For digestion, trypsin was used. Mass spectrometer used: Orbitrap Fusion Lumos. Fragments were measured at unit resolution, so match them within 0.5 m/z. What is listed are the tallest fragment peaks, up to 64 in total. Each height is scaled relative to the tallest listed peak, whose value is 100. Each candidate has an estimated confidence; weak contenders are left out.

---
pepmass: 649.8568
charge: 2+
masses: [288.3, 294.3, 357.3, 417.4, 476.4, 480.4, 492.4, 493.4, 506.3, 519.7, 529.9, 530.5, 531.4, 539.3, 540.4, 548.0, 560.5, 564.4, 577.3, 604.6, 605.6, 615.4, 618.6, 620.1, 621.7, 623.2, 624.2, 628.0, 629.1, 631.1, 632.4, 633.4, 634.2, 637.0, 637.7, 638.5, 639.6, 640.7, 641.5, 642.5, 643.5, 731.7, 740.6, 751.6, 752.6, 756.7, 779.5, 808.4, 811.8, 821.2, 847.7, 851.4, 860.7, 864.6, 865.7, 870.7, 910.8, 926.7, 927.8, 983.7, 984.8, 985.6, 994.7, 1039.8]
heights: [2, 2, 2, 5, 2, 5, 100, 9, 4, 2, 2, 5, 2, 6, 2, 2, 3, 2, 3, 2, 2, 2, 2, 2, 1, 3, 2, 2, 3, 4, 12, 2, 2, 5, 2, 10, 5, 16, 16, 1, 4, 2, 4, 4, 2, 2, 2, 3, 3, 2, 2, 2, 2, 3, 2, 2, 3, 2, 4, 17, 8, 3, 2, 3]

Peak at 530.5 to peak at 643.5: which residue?
The two peaks differ by 113.0; this matches leucine or isoleucine (L/I), residue mass 113.1.

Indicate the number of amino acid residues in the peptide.
Peptide length = 11 residues.

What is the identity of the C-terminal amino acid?
Arginine, symbol R.

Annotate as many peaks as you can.
y2 +LR 288.3
y3 +E 417.4
y4 +L 530.5
y5 +L 643.5
y6 +L 756.7
y8 +GN 927.8
y8-NH3 910.8
b6-H2O 638.5
b7-H2O 751.6
b8-H2O 864.6
a9 983.7
precursor-H2O²⁺ 640.7
y4 isotope 531.4

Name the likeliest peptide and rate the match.
ENQGNLLLELR (99%)

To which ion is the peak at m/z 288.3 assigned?
The peak at m/z 288.3 is y2: the last 2 residues (LR), charge 1+.

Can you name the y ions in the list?
y2, y3, y4, y5, y6 and y8.